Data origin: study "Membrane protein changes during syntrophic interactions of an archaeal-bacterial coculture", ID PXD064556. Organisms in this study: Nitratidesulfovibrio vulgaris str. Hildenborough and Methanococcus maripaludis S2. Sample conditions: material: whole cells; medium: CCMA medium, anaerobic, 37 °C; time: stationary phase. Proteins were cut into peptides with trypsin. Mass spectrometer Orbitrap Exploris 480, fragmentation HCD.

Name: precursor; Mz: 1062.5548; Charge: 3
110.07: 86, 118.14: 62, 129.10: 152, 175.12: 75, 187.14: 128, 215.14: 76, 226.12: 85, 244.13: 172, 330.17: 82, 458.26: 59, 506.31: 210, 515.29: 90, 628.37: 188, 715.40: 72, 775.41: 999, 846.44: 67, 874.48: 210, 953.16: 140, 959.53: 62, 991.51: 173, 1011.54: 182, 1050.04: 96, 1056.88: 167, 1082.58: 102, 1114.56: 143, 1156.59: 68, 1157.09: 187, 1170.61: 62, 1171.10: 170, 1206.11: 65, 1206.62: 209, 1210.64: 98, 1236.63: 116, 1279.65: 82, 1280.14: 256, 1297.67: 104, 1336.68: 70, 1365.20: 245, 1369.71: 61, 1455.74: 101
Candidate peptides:
1. TLDKGLSMLEDELATLSASGAAHVPGDIAFR - 99%
Formula: C138H225N37O47S
Monoisotopic mass: 3184.6074 Da
Cleavages seen: 17 of 30
From protein: Alanine--tRNA ligase (alaS, P61700)
Location: 365-395
Neutral mass: 3184.643 Da
Fragment assignments:
- 110.07: immonium H
- 175.12: y1
- 187.14: a2
- 215.14: b2
- 244.13: int DK
- 330.17: b3
- 458.26: b4
- 506.31: y4
- 515.29: b5
- 628.37: b6
- 715.40: b7
- 775.41: y7
- 846.44: b8
- 874.48: y8
- 959.53: b9
- 1011.54: y9
- 1082.58: y10
- 1156.59: b23 2+
- 1170.61: y23 2+
- 1171.10: y23 2+ isotope
- 1206.11: b24 2+
- 1210.64: y12
- 1279.65: y25 2+
- 1297.67: y13
- 1455.74: y15